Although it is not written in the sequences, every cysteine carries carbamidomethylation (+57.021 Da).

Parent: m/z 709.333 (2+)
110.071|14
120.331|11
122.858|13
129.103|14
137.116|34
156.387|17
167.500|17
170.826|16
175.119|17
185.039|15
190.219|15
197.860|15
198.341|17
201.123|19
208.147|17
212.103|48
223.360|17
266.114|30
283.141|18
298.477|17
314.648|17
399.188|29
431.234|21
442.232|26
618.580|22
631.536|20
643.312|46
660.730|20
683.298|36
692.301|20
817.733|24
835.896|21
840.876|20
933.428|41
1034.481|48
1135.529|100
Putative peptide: NPATTNQTEFER[Label:13C(6)15N(4)] (prob. 75%); or another sequence or form (prob. 25%)
Precursor neutral mass: 1416.651 Da
Fragment ions:
- 933.428: y7
- 1034.481: y8
- 1135.529: y9
- 212.103: b2
- 283.141: b3
- 643.312: y11-H2O++
- 266.114: b3-NH3

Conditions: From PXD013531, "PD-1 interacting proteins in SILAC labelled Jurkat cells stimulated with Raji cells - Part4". The sample comes from Homo sapiens. The study identifies proteins that interact with PD-1 in Jurkat T cells expressing Twin-Strep-tagged PD-1 after contact with SILAC heavy-labelled Raji B cells, expressing or lacking PD-L1, that present the superantigen SEE. Cells were analysed before stimulation and after 2 min of stimulation, in three independent replicates. Sample details: strain: Jurkat T cells with heavy-labelled Raji B cells; material: PD-1-OST affinity-purified complexes from cell lysate; extract: Strep-Tactin affinity purification. Enzymatic digestion was performed using trypsin. Instrument: Orbitrap Fusion Lumos. Fragment peaks have been charge-reduced to 1+ wherever their charge could be determined.